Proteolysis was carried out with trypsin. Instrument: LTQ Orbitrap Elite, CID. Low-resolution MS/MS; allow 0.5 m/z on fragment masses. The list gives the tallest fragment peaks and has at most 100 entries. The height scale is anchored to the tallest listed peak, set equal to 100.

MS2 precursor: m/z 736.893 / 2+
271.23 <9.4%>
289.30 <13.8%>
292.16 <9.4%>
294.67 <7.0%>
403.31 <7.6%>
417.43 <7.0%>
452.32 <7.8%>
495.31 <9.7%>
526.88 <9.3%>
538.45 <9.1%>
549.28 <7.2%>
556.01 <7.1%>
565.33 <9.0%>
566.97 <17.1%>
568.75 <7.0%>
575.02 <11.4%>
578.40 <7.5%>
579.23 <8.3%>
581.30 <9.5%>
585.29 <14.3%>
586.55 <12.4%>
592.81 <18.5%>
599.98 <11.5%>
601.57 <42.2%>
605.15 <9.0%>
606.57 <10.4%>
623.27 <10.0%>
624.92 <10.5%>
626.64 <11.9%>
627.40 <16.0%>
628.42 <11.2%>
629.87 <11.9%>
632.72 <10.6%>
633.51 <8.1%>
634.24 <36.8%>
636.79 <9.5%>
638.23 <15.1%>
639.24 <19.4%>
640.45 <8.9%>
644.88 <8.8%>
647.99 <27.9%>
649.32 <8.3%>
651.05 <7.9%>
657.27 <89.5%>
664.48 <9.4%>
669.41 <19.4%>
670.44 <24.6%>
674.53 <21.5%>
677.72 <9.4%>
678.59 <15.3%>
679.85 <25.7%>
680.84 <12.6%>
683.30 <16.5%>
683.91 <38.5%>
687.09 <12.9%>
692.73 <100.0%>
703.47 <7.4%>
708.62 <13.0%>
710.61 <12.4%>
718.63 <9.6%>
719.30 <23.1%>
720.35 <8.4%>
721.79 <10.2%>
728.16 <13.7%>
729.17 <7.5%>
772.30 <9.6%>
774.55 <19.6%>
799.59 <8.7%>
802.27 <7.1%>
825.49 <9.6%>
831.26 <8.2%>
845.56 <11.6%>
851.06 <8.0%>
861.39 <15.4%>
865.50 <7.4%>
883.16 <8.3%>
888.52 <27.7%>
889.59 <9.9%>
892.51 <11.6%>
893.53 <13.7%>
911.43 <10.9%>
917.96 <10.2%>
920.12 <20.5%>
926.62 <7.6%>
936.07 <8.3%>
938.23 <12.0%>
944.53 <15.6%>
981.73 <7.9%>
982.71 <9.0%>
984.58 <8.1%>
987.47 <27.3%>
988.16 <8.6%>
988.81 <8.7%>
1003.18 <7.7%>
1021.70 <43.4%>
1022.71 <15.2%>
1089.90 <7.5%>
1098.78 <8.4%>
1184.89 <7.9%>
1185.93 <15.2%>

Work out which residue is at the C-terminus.
A = alanine.

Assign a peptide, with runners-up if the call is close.
1. LASTLVHLGEYQAA	99%

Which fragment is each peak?
b13²⁺	692.73
b12²⁺	657.27
b10	1021.70
y11²⁺	601.57
y8	888.52
y9	987.47
b10 M+1	1022.71
y6	638.23
b6	585.29
y3	289.30
parent-H2O²⁺	728.16
b9	892.51
y8 M+1	889.59
y5	581.30
y3-H2O	271.23
b11	1184.89
y4	452.32

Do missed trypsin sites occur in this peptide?
Missed sites: 0.

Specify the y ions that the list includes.
y3, y4, y5, y6, y8, y9 and y11.